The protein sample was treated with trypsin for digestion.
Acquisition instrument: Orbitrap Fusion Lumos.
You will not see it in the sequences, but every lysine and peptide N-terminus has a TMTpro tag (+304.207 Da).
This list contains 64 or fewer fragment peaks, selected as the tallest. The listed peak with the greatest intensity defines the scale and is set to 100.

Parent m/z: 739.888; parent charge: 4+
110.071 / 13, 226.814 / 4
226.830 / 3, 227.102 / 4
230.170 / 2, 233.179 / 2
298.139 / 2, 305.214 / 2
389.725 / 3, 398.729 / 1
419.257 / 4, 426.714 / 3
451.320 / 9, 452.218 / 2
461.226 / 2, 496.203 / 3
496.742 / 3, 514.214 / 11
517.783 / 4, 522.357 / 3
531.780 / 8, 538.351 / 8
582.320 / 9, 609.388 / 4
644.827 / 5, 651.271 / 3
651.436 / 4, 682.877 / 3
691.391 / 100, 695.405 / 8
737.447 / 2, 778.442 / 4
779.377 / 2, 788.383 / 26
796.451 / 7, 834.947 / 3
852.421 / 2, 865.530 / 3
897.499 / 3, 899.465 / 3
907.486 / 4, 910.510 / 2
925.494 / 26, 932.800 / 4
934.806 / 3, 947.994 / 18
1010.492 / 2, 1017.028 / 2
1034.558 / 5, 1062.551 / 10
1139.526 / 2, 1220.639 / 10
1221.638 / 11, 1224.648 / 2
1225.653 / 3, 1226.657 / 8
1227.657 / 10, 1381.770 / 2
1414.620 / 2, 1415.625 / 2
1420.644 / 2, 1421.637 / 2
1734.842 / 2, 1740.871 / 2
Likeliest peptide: NYLTEHPEATDPRDYLQSAK (very high)
Calculated mass: 2955.5223 Da | Intensity explained: 72% | Cleavages seen: 13 of 19 | Neutral mass: 2955.523 Da | Residues whose order the peaks leave open: A9-D11, P12-L16
Fragment assignments:
110.071 / 13 (immonium H), 226.814 / 4 (n/a)
226.830 / 3 (n/a), 227.102 / 4 (int. PE)
230.170 / 2 (n/a), 233.179 / 2 (n/a)
298.139 / 2 (int. PEA), 305.214 / 2 (whole tag)
389.725 / 3 (n/a), 398.729 / 1 (n/a)
419.257 / 4 (b1), 426.714 / 3 (n/a)
451.320 / 9 (y1), 452.218 / 2 (n/a)
461.226 / 2 (n/a), 496.203 / 3 (n/a)
496.742 / 3 (n/a), 514.214 / 11 (int. PEATD)
517.783 / 4 (n/a), 522.357 / 3 (y2)
531.780 / 8 (b6^2), 538.351 / 8 (n/a)
582.320 / 9 (b2), 609.388 / 4 (y3)
644.827 / 5 (b8^2), 651.271 / 3 (n/a)
651.436 / 4 (n/a), 682.877 / 3 (y9-17^2)
691.391 / 100 (y9^2), 695.405 / 8 (b3)
737.447 / 2 (y4), 778.442 / 4 (b4-18)
779.377 / 2 (b11-18^2), 788.383 / 26 (b11^2)
796.451 / 7 (b4), 834.947 / 3 (y12^2)
852.421 / 2 (n/a), 865.530 / 3 (n/a)
897.499 / 3 (a5), 899.465 / 3 (y13^2)
907.486 / 4 (b5-18), 910.510 / 2 (n/a)
925.494 / 26 (b5), 932.800 / 4 (n/a)
934.806 / 3 (n/a), 947.994 / 18 (y14^2)
1010.492 / 2 (n/a), 1017.028 / 2 (n/a)
1034.558 / 5 (a6), 1062.551 / 10 (b6)
1139.526 / 2 (n/a), 1220.639 / 10 (n/a)
1221.638 / 11 (n/a), 1224.648 / 2 (n/a)
1225.653 / 3 (n/a), 1226.657 / 8 (n/a)
1227.657 / 10 (n/a), 1381.770 / 2 (y9)
1414.620 / 2 (n/a), 1415.625 / 2 (n/a)
1420.644 / 2 (n/a), 1421.637 / 2 (n/a)
1734.842 / 2 (n/a), 1740.871 / 2 (n/a)
Probable co-eluting peptide: GQM[+15.9949]NTSAETIDVLSK (3+), giving y2 538.351, y3 651.436, b5 852.421, y5 865.530, b7 1010.492, b8 1139.526